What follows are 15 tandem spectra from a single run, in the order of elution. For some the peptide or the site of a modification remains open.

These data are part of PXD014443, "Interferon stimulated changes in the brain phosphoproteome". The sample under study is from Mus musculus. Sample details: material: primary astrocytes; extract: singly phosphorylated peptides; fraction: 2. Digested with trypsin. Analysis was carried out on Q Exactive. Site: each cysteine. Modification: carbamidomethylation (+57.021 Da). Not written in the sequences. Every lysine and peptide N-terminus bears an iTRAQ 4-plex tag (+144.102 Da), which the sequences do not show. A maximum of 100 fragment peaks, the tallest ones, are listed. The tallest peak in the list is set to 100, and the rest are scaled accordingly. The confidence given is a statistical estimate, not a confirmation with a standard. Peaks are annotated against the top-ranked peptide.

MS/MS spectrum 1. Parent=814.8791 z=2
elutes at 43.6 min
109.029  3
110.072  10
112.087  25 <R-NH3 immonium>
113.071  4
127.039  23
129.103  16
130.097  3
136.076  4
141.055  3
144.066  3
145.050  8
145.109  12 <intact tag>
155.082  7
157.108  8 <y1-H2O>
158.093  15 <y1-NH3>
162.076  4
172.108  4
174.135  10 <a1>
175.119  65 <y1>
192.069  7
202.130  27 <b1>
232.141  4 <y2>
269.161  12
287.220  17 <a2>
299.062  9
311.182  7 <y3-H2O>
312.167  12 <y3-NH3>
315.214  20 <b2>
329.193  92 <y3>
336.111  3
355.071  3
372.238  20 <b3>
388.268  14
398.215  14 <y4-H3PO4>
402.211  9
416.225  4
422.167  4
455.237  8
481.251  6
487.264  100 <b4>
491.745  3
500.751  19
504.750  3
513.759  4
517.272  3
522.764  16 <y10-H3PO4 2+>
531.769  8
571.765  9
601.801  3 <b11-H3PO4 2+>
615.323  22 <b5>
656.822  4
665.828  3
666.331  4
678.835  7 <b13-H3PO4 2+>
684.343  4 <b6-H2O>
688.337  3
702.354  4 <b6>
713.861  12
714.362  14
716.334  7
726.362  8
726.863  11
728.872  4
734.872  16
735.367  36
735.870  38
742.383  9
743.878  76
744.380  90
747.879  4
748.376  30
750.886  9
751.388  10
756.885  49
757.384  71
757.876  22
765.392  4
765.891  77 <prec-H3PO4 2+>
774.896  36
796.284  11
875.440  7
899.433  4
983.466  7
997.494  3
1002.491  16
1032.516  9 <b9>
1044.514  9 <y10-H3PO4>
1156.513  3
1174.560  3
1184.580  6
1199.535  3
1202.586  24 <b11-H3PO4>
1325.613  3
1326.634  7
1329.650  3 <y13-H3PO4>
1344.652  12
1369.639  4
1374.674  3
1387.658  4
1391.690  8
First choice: GLGDQSSSRTS[Phospho]PGR
Match confidence: fairly confident
Alternative assignments: -
Mass error: -0.0 ppm
Taxon: Mus musculus

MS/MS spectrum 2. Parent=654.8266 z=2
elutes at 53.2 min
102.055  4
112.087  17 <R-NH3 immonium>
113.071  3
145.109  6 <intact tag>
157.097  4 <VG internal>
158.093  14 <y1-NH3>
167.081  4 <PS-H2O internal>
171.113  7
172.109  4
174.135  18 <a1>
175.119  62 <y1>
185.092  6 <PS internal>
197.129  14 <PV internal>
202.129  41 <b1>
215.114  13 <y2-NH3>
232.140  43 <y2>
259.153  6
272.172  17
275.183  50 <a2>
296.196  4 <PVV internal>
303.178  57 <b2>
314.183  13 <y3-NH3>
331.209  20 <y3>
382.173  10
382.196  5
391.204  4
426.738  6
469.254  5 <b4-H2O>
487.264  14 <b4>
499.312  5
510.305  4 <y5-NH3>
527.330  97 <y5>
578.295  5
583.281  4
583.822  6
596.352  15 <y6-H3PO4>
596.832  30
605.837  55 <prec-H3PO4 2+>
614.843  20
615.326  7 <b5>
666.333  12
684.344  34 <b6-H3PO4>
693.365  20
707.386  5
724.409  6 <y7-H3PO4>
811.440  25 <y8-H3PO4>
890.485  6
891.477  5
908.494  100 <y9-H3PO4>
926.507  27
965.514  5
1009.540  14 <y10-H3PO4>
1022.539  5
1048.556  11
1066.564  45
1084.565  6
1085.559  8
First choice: GTPSQS[Phospho]PVVGR
Match confidence: confident
Alternative assignments: -
Mass error: +2.3 ppm
Taxon: Mus musculus

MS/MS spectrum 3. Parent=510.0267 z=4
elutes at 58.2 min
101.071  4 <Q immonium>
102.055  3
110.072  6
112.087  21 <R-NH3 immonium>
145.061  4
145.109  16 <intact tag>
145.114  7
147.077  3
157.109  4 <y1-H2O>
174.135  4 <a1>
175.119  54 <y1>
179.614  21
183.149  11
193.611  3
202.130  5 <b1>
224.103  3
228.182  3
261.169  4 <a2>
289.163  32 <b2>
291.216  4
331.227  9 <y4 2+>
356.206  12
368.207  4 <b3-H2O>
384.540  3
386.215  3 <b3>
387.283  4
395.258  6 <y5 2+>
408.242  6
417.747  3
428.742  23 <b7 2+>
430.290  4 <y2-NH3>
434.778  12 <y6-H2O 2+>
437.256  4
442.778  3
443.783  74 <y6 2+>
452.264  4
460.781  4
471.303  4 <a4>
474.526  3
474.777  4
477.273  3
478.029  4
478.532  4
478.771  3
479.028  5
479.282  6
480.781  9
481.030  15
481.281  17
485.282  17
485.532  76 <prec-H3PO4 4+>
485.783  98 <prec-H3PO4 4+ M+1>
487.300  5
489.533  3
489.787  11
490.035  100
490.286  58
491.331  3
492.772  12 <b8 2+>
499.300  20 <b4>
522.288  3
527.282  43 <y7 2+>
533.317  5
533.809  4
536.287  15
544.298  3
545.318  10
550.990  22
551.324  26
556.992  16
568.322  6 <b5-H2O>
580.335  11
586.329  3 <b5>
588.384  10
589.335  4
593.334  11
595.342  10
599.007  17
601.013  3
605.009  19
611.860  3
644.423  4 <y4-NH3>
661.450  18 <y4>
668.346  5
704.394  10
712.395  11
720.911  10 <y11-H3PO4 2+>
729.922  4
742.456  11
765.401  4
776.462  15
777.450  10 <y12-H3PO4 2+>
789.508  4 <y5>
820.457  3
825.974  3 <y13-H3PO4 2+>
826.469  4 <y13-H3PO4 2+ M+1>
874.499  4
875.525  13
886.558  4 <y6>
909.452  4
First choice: GSPLSNRQS[Phospho]PQTLKR
Match confidence: leaning
Alternative assignments: GSPLS[Phospho]NRQSPQTLKR [doubtful]
Same sequence; the site is what is uncertain.
Taxon: Mus musculus

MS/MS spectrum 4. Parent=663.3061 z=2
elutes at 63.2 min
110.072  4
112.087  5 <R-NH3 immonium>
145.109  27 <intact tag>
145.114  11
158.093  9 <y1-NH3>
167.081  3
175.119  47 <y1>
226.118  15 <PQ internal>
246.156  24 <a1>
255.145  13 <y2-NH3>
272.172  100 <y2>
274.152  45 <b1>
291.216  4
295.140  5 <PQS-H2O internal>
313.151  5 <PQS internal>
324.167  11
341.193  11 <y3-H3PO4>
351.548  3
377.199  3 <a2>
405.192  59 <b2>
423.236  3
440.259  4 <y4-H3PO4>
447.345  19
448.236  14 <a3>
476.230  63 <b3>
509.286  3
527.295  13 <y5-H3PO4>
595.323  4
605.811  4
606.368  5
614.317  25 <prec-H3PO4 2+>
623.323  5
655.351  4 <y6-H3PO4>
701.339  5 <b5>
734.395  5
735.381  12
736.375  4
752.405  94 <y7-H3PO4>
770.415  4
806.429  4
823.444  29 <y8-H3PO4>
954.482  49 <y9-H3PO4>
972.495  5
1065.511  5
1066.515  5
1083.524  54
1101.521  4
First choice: EMAPQSVS[Phospho]PR
Match confidence: confident
Alternative assignments: -
Mass error: +0.6 ppm
Taxon: Mus musculus

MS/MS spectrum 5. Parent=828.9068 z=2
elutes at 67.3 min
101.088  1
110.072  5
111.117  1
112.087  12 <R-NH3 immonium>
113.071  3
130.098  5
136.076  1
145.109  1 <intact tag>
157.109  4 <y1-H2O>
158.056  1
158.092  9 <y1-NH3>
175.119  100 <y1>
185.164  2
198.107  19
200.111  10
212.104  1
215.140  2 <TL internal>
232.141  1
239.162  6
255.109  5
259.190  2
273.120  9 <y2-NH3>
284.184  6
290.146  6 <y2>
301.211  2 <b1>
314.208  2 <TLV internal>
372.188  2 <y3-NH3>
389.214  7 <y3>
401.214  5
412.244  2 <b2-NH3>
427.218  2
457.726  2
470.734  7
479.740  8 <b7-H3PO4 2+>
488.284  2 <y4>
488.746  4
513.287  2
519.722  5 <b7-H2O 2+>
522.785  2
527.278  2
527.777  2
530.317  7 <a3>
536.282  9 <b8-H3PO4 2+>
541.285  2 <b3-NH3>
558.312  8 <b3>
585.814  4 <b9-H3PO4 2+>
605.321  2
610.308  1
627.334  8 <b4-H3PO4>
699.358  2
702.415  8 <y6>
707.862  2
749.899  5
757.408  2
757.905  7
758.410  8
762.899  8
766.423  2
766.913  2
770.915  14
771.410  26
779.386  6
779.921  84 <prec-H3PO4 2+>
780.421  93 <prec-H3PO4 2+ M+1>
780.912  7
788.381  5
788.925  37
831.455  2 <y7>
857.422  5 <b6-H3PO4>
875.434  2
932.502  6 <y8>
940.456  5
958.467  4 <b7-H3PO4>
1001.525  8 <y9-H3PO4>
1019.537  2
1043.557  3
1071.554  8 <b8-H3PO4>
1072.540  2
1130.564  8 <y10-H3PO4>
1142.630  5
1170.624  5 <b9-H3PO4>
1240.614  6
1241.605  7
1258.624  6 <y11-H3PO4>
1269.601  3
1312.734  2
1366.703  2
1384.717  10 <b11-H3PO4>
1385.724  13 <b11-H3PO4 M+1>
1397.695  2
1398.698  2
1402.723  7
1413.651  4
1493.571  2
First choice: RQES[Phospho]TETLVVDR
Match confidence: fairly confident
Alternative assignments: -
Mass error: -0.7 ppm
Taxon: Mus musculus

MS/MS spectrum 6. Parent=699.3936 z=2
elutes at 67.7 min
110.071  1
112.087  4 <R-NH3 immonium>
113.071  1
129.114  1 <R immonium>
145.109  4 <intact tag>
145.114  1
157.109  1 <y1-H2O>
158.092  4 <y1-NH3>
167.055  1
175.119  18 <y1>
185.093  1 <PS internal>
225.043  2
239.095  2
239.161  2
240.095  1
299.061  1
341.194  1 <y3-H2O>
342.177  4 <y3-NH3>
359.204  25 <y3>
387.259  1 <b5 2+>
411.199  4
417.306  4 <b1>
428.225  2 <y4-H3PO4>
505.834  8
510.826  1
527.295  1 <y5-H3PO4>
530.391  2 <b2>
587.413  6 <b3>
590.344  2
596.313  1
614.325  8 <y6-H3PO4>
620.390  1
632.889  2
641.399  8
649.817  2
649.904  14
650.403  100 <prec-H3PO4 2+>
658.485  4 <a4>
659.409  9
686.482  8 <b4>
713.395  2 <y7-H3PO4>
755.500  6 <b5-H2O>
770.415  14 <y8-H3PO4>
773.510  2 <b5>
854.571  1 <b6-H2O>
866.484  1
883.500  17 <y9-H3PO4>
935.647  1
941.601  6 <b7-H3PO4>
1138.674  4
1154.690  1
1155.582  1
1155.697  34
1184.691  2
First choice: KLGVSVS[Phospho]PSR
Match confidence: confident
Alternative assignments: -
Mass error: +3.1 ppm
Taxon: Mus musculus

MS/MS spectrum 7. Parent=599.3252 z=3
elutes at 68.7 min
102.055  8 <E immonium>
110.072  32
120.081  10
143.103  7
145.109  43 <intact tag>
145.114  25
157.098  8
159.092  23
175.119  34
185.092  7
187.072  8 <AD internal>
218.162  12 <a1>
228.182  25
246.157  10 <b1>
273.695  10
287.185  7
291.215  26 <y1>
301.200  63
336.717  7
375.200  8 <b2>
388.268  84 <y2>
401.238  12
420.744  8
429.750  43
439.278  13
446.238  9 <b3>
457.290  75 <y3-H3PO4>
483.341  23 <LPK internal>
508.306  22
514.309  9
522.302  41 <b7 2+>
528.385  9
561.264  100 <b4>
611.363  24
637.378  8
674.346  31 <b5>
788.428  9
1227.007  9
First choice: TEADLPKPTS[Phospho]PK
Match confidence: fairly confident
Alternative assignments: -
Mass error: +2.4 ppm

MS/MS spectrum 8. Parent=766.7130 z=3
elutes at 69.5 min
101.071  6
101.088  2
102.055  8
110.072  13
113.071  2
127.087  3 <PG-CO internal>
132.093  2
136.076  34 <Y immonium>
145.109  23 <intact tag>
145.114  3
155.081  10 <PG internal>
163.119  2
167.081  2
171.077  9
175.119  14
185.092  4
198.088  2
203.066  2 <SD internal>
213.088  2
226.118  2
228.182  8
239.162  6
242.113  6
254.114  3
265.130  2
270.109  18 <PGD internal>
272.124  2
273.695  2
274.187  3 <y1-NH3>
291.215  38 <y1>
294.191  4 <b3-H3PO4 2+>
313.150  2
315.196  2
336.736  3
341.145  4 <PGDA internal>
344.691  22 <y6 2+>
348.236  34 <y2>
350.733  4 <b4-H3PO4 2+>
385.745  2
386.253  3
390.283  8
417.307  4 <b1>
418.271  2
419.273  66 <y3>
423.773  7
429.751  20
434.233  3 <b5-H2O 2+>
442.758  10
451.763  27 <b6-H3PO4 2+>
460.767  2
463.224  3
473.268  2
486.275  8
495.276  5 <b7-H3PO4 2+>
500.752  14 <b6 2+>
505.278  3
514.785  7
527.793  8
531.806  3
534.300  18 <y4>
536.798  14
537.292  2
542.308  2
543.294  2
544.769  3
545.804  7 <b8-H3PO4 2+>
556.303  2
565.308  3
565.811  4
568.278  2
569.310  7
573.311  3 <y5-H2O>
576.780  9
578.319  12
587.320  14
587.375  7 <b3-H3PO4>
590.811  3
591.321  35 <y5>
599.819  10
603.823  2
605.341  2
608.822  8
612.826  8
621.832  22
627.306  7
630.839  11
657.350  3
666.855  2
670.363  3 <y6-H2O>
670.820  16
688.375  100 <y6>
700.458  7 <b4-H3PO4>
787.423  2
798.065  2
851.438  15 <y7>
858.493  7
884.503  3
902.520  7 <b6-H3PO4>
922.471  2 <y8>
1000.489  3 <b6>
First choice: KTS[Phospho]LSDSTTSAYPGDAGK
Match confidence: leaning
Alternative assignments: KT[Phospho]SLSDSTTSAYPGDAGK [doubtful]
Same sequence; the site is what is uncertain.
Taxon: Mus musculus

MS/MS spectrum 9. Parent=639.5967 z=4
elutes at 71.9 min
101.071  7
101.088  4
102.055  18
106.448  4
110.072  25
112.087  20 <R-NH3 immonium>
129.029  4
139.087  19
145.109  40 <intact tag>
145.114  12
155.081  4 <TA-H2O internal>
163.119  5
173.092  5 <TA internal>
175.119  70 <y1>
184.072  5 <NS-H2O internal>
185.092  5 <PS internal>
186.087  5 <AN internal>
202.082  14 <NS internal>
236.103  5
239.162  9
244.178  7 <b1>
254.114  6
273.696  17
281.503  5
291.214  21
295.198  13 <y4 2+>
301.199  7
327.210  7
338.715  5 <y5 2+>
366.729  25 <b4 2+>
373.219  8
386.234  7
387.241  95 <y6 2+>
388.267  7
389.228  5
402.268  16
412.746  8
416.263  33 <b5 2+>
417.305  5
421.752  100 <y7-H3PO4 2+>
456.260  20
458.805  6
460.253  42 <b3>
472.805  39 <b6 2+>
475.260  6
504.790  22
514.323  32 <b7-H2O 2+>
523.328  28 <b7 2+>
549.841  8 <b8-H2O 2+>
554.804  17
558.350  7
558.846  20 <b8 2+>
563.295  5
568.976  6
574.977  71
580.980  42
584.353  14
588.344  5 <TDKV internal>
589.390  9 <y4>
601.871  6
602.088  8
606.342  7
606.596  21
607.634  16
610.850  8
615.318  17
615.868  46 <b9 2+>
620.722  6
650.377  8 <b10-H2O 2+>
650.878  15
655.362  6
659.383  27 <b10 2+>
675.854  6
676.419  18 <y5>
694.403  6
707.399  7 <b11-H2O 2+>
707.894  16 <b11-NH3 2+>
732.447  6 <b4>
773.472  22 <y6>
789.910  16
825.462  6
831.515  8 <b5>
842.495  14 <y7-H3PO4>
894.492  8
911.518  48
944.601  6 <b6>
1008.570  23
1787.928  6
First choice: VTDKVLTANSNPSS[Phospho]PSAAKR
Match confidence: confident
Alternative assignments: -
Mass error: +3.7 ppm
Taxon: Mus musculus

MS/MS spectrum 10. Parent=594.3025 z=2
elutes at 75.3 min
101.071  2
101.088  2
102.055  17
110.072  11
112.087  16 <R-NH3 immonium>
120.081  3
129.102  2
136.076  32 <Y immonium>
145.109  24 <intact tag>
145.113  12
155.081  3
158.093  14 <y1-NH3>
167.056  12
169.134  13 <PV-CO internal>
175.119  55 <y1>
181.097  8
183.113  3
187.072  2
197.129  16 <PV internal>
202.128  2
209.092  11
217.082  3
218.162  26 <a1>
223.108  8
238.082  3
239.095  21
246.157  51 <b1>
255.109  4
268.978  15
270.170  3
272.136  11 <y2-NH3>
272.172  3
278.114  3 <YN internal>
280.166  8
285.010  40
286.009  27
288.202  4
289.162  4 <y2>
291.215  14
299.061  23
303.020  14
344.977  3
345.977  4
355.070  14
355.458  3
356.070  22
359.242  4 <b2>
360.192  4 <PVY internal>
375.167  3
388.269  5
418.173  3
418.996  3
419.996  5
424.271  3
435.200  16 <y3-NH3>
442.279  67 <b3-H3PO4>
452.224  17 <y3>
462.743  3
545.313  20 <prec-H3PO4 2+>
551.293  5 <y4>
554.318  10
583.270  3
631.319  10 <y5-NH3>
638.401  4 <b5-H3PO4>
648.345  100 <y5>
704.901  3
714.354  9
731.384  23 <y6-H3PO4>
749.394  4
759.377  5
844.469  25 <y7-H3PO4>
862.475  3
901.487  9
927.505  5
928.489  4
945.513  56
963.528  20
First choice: TIT[Phospho]PVYNR
Match confidence: confident
Alternative assignments: -
Mass error: +3.0 ppm
Taxon: Mus musculus

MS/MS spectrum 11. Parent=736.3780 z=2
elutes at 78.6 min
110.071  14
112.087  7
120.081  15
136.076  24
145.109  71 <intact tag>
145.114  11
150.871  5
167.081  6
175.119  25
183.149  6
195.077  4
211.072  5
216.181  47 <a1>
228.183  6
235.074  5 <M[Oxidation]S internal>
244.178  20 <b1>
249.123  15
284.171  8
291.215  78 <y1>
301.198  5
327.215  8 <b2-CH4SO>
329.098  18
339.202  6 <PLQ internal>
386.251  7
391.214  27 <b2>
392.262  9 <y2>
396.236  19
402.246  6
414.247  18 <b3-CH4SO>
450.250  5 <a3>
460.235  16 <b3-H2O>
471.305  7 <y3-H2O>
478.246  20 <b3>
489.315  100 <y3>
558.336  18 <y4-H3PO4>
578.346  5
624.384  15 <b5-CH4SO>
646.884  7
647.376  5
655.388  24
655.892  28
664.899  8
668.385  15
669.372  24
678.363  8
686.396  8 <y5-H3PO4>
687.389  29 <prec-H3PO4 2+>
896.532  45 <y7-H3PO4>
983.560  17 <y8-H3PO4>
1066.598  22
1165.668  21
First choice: VM[Oxidation]SPLQS[Phospho]PTK
Match confidence: confident
Alternative assignments: -
Mass error: +1.2 ppm
Taxon: Mus musculus

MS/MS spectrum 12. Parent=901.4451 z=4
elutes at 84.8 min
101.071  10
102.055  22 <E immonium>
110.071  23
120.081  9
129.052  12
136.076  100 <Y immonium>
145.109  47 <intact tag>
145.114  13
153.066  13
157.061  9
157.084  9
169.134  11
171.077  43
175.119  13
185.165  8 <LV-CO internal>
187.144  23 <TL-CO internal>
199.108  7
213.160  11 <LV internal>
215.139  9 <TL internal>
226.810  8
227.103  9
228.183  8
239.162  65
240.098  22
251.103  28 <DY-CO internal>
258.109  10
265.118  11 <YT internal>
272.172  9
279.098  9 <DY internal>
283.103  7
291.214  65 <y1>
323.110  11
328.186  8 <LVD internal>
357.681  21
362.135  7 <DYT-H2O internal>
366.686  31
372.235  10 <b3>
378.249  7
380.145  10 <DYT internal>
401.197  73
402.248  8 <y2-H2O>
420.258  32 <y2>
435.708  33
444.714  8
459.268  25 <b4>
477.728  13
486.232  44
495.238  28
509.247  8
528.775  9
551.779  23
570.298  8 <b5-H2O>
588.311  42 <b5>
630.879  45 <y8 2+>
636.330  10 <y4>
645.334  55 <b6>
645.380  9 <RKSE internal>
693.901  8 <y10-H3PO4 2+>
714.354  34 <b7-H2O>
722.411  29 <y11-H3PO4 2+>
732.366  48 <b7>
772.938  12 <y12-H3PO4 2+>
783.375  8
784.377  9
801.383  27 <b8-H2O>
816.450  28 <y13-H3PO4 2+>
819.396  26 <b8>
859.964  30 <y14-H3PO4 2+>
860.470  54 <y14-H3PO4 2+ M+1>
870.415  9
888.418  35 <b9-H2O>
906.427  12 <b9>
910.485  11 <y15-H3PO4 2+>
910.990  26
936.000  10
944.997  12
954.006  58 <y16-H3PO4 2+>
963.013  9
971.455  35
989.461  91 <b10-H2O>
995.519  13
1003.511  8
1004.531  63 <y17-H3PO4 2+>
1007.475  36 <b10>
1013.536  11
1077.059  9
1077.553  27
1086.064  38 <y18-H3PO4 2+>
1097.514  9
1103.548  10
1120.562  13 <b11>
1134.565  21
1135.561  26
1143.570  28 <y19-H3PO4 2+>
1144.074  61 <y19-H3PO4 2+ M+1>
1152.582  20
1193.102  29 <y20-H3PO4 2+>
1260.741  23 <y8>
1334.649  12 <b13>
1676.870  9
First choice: VAGSEGSSSTLVDYTSTSSTGGS[Phospho]PVRKSEEK
Match confidence: confident
Alternative assignments: -
Mass error: +4.2 ppm
Taxon: Mus musculus

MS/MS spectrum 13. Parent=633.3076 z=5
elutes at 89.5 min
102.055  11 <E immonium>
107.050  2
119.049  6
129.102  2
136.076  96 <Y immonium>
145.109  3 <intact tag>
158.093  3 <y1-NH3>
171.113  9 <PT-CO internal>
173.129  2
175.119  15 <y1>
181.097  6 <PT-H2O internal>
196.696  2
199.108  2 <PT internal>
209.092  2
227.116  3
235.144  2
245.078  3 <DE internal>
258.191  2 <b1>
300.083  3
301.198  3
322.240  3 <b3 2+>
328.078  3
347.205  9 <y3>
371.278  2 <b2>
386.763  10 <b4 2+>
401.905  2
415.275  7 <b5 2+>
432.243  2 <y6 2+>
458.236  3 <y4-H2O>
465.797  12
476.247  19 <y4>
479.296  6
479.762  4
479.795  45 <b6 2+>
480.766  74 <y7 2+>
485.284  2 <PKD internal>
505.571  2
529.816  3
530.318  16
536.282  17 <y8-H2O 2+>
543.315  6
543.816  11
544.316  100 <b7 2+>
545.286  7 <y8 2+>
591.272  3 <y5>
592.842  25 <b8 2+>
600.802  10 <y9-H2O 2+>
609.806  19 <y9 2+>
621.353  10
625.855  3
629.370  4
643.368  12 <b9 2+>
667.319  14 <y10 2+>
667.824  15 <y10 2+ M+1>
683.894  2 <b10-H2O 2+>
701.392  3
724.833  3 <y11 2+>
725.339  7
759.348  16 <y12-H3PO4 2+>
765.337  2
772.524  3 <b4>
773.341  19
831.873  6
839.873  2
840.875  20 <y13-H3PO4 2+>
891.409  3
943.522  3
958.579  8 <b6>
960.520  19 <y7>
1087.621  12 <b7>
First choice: LLKEGEEPTVYS[Phospho]DDEEPKDETAR
Match confidence: fairly confident
Alternative assignments: -
Mass error: -0.1 ppm
Taxon: Mus musculus

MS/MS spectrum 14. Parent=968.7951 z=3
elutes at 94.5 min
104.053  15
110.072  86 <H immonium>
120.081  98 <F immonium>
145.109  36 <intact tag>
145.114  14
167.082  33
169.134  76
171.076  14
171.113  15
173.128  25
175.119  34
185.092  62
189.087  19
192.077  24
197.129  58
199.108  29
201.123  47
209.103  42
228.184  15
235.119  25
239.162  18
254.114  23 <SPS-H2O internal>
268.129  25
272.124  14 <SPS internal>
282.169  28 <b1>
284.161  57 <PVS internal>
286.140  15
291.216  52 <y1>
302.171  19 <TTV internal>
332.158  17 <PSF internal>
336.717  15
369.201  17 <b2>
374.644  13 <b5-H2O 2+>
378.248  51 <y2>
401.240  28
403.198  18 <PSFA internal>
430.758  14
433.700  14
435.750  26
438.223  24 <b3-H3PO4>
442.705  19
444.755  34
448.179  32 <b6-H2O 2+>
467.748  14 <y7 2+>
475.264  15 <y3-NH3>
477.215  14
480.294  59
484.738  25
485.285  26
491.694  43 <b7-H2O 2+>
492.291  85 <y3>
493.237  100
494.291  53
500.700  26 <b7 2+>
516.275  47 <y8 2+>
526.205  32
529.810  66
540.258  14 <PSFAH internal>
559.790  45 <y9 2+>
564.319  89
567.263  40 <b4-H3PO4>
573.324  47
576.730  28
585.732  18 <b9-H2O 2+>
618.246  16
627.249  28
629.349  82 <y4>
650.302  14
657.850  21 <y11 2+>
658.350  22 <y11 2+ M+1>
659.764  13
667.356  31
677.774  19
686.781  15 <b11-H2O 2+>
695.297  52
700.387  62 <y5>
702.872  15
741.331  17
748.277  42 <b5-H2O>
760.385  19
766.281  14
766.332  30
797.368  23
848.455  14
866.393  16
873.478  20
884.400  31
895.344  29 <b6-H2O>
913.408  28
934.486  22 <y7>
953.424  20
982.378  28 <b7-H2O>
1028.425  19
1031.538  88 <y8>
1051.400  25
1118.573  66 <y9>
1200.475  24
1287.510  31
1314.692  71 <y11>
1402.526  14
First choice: HSS[Phospho]ETFSSTTTVTPVSPSFAHNSK
Match confidence: fairly confident
Alternative assignments: HS[Phospho]SETFSSTTTVTPVSPSFAHNSK [doubtful]
Same sequence; the site is what is uncertain.
Mass error: +1.8 ppm
Taxon: Mus musculus

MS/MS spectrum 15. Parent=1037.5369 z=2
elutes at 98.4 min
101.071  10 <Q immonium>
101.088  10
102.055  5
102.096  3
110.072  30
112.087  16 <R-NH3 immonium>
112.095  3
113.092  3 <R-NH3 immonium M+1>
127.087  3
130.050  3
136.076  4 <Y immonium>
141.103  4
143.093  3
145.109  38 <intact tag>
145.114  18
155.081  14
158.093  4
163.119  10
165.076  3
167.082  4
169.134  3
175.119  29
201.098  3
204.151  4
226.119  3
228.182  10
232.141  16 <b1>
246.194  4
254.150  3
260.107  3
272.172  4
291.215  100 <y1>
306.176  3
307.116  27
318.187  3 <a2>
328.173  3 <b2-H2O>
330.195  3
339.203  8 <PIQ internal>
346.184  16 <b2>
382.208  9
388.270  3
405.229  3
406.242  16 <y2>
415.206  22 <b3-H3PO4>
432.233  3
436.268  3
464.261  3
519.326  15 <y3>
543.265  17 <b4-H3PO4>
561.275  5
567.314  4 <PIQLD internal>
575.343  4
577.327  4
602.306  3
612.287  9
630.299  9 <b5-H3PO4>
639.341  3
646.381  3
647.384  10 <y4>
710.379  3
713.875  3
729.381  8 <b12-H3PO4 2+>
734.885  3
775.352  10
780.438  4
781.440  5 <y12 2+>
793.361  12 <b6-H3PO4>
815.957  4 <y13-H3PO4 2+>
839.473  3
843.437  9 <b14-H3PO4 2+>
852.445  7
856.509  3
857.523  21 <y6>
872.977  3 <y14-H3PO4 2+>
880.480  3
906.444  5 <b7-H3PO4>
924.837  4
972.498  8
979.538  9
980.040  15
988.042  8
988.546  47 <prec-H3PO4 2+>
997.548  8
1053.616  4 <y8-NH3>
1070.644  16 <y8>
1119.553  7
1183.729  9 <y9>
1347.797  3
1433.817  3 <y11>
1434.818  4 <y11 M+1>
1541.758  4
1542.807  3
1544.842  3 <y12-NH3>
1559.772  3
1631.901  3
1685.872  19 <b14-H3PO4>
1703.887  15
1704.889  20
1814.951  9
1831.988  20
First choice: SNS[Phospho]QSYIGRPIQLDK
Match confidence: fairly confident
Alternative assignments: SNSQS[Phospho]YIGRPIQLDK [doubtful]
Same sequence; the site is what is uncertain.
Mass error: +4.5 ppm
Taxon: Mus musculus